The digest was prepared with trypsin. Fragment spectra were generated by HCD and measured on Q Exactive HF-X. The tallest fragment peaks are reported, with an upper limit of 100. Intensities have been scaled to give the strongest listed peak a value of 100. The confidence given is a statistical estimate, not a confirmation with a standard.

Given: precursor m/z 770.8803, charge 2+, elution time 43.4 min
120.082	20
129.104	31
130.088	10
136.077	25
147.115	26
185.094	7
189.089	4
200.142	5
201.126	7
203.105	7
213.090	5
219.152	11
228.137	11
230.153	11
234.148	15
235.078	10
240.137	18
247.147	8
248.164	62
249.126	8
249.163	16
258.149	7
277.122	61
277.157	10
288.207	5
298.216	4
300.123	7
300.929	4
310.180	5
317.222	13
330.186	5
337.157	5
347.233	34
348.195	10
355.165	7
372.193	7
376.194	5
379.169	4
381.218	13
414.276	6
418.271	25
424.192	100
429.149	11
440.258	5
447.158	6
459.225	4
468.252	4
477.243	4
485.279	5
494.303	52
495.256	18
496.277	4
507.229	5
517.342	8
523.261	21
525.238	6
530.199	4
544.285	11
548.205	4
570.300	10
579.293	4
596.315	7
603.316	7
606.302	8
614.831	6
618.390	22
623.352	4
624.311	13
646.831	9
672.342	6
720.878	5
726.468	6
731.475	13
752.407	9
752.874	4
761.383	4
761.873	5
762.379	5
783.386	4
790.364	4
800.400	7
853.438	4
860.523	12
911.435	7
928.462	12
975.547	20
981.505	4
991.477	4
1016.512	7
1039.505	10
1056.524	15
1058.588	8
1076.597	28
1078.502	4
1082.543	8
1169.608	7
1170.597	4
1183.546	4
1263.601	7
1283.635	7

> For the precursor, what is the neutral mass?
It is 1539.746 Da, since (m/z − 1.00728) × 2 gives that value.

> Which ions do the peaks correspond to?
y1 at 147.115, y3 at 317.222, y4 at 418.271, y5 at 517.342, y6 at 618.390, y7 at 731.475, y8 at 860.523, y9 at 975.547, y10 at 1076.597, y1-H2O at 129.104, y1-NH3 at 130.088, y10-H2O at 1058.588, y11-H2O++ at 603.316, y12-H2O++ at 646.831, b2-H2O at 213.090, b3-H2O at 300.123, b4-H2O at 447.158, b5-H2O at 548.205, a2 at 203.105, p-H2O++ at 761.873, p-H2O++ iso1 at 762.379

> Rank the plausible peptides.
1. ETSM(+15.99)TDEITVTGLK - 90%
Probable second peptide in the scan: GSLNLQQQQYFSK [z=2] - y2 at 234.148, b3 at 258.149, b4 at 372.193, y3 at 381.218, b5 at 485.279, y4 at 544.285, y5 at 672.342, y6 at 800.400, y7 at 928.462, y8 at 1056.524, y9 at 1169.608